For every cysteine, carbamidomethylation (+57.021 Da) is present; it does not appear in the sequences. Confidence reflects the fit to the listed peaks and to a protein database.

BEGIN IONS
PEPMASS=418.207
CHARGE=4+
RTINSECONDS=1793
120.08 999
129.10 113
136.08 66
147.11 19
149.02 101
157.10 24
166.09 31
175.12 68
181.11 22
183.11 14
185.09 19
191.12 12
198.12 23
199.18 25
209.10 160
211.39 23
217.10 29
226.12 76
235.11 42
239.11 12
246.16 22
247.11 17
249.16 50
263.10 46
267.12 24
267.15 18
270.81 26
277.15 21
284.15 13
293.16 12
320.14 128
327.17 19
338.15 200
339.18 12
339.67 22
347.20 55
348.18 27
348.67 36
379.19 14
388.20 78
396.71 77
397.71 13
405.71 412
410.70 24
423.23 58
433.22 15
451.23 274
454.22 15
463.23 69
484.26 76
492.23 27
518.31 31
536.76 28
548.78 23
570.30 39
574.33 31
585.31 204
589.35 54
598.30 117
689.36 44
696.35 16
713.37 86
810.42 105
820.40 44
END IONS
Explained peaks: 120.08 -> immonium F | 175.12 -> y1 | 181.11 -> a2 | 209.10 -> b2 | 226.12 -> b4++ | 235.11 -> int. FD-CO | 239.11 -> int. TH | 246.16 -> y2 | 263.10 -> int. FD | 270.81 -> y7+++ | 284.15 -> y5-H2O++ | 293.16 -> y5++ | 320.14 -> b3-H2O | 327.17 -> int. PQT | 338.15 -> b3 | 347.20 -> y3 | 348.18 -> y6-H2O++ | 348.67 -> y6-NH3++ | 396.71 -> y7-H2O++ | 405.71 -> y7++ | 423.23 -> a4 | 433.22 -> b4-H2O | 451.23 -> b4 | 454.22 -> y8-H2O++ | 463.23 -> y8++ | 484.26 -> y4 | 536.76 -> y9++ | 570.30 -> a5 | 585.31 -> y5 | 598.30 -> b5 | 713.37 -> y6 | 810.42 -> y7
Peptide call: HAEIFFDPQTHTAR
Estimated probability: 99%
Chemical formula: C75H108N22O22
Calculated mass: 1668.8009 Da
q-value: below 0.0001
Neutral mass: 1668.799 Da

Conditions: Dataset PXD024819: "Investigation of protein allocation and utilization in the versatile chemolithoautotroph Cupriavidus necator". The biological source of the sample is Cupriavidus necator H16. Recorded for this sample: strain: H16 (DSM 428); genome: GCA_000009285.2; material: whole cells; setting: chemostat steady state; medium: minimal medium, ammonium limitation (fructose carbon source); dilution rate: 0.20 per hour. The digesting enzyme was trypsin. Instrument: Q Exactive HF, HCD.